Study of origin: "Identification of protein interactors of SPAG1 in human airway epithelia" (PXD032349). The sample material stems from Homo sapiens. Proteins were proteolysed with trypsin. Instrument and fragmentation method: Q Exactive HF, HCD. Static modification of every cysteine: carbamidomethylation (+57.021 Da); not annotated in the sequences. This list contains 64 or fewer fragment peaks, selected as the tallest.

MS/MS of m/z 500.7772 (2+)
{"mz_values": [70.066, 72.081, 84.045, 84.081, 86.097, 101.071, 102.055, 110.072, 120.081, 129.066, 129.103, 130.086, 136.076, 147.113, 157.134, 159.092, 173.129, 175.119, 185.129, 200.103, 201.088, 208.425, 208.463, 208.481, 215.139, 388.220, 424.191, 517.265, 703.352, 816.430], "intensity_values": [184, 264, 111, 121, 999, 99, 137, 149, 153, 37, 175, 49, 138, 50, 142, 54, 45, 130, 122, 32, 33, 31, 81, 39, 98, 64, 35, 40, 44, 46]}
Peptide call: LALWEGPSK
Chance of being right: 0.99
Chemical formula: C47H73N11O13
Calculated mass: 999.5389 Da
Precursor mass error: +0.9 ppm
Matched intensity: 63%
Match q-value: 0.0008
Taxon: Homo sapiens
Neutral mass: 999.540 Da
Stretches of unproven order: L1-A2, G6-S8
Fragment ions: y1 at 147.113, y4 at 388.220, y5 at 517.265, y6 at 703.352, y7 at 816.430, b2 at 185.129, y1-18 at 129.103, y1-17 at 130.086, a2 at 157.134, immonium P at 70.066, immonium E-18 at 84.045, immonium K-17 at 84.081, immonium L/I at 86.097, immonium E at 102.055, immonium W at 159.092